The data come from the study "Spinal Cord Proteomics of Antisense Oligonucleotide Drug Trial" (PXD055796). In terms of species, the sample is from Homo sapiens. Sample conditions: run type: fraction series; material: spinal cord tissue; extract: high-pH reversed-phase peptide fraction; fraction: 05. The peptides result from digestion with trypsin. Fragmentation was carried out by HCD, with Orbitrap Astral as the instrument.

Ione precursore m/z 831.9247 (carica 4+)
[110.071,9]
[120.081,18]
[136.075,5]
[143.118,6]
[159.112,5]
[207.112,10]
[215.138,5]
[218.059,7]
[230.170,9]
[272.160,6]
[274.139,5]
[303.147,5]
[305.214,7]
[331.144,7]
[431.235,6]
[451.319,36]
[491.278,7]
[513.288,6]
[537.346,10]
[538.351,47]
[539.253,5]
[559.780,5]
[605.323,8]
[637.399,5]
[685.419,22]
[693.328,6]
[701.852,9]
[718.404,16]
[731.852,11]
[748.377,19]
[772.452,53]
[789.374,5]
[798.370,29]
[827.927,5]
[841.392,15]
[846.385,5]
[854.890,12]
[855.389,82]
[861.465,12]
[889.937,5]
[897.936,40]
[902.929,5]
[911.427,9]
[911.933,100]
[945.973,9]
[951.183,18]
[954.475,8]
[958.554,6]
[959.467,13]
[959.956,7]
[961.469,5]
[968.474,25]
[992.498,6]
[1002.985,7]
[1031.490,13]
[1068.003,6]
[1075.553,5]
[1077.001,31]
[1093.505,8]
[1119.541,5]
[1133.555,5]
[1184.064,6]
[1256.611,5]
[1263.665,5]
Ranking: {"(tmtpro)-ADQELMTYSHDNIIC(cam)GITSVSFSK(tmtpro)": "confident, 99%"}
Modifications: a TMTpro tag on the N-terminus, carbamidomethylation on C15 and a TMTpro tag on K24
Precursor error: +1.0 ppm
Bond coverage: 15 of 23
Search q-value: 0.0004
Protein match: Guanine nucleotide-binding protein G(I)/G(S)/G(T) subunit beta-1 (GNB1, P62873)
Position in protein: 257-280
Neutral mass: 3323.670 Da
Order taken from the database: A1-D2, Q3-E4, T7-Y8, S9-D11, C15-G16, I17-T18, S19-V20
Peak annotations:
[110.071,9] immonium H
[120.081,18] immonium F
[136.075,5] immonium Y
[143.118,6] none
[159.112,5] none
[207.112,10] none
[215.138,5] internal IT
[218.059,7] internal C(cam)G
[230.170,9] none
[272.160,6] internal GIT
[274.139,5] internal SVS
[303.147,5] none
[305.214,7] cleaved tag
[331.144,7] internal IC(cam)G
[431.235,6] none
[451.319,36] y1
[491.278,7] b2
[513.288,6] none
[537.346,10] none
[538.351,47] y2
[539.253,5] none
[559.780,5] none
[605.323,8] none
[637.399,5] none
[685.419,22] y3
[693.328,6] none
[701.852,9] none
[718.404,16] none
[731.852,11] b10-H2O²⁺
[748.377,19] b4
[772.452,53] y4
[789.374,5] none
[798.370,29] b11²⁺
[827.927,5] none
[841.392,15] none
[846.385,5] b12-H2O²⁺
[854.890,12] none
[855.389,82] b12²⁺
[861.465,12] b5
[889.937,5] none
[897.936,40] none
[902.929,5] b13-H2O²⁺
[911.427,9] none
[911.933,100] b13²⁺
[945.973,9] none
[951.183,18] none
[954.475,8] none
[958.554,6] y6
[959.467,13] b14-H2O²⁺
[959.956,7] b14-NH3²⁺
[961.469,5] none
[968.474,25] b14²⁺
[992.498,6] b6
[1002.985,7] none
[1031.490,13] none
[1068.003,6] b16-H2O²⁺
[1075.553,5] none
[1077.001,31] b16²⁺
[1093.505,8] none
[1119.541,5] none
[1133.555,5] none
[1184.064,6] b18²⁺
[1256.611,5] b8
[1263.665,5] none